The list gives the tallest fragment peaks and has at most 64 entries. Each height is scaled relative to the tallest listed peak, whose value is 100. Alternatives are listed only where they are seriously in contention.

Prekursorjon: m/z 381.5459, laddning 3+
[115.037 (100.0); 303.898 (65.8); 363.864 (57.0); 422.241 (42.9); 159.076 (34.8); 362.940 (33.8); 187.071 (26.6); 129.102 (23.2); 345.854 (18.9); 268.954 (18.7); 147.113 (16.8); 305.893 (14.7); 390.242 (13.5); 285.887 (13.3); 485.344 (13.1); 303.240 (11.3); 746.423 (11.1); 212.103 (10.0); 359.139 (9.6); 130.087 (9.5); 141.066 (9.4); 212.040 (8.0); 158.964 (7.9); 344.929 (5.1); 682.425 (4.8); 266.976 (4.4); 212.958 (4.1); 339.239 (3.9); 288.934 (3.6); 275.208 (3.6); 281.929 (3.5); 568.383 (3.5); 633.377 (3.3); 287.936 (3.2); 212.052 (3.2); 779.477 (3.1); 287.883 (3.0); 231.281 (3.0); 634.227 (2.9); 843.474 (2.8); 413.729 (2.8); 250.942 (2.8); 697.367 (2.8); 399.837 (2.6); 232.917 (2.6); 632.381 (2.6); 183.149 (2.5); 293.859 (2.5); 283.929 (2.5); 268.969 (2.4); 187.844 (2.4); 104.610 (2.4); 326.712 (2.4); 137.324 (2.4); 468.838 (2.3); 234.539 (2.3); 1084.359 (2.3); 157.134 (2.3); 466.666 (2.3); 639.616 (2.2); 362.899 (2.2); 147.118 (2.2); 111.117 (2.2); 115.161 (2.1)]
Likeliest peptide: DALPNM[Oxidation]PIKK
Conf.: 99%
Modifications: oxidation on M6; Molecular formula: C50H87N13O15S; Calculated monoisotopic mass: 1141.6165 Da; Cleavages seen: 7 of 9; Organism: Synechocystis sp.; Order not fixed by the main ion series: D1-A2, P7-I8
Fragment annotation: 129.102: y1-H2O+; 130.087: y1-NH3+; 147.113: y1+; 159.076: a2+; 187.071: b2+; 275.208: y2+; 339.239: int(PIK); 359.139: int(PNM[Oxidation]); 390.242: y7-CH4SO++; 413.729: y7-NH3++; 422.241: y7++; 485.344: y4+; 568.383: y5-CH4SO+; 632.381: y5+; 682.425: y6-CH4SO+; 697.367: int(PNM[Oxidation]PIK); 746.423: y6+; 779.477: y7-CH4SO+; 843.474: y7+

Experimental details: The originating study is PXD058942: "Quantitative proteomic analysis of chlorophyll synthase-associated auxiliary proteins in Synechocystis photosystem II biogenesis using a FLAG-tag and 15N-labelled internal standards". The material is from Synechocystis sp. PCC 6803. Thylakoid membranes solubilized with dodecyl-maltoside and glycol-diosgenin; anti-FLAG immunoaffinity purification of FLAG-ChlG; eluate spiked with 15N-labelled concatenated peptide standard; Lys-C/trypsin digestion; LC-MS/MS on Q Exactive HF. Sample details: strain: FLAG-ChlG/ΔchlG/ΔhliC; genotype: FLAG-tagged ChlG, chlG deletion, hliC knockout; material: thylakoid membranes; treatment: high light (300 µmol photons m-2 s-1); time: 2 h high light; medium: BG11; extract: anti-FLAG pulldown of FLAG-ChlG complexes. The enzyme used for digestion was trypsin. Spectra were acquired on Q Exactive HF.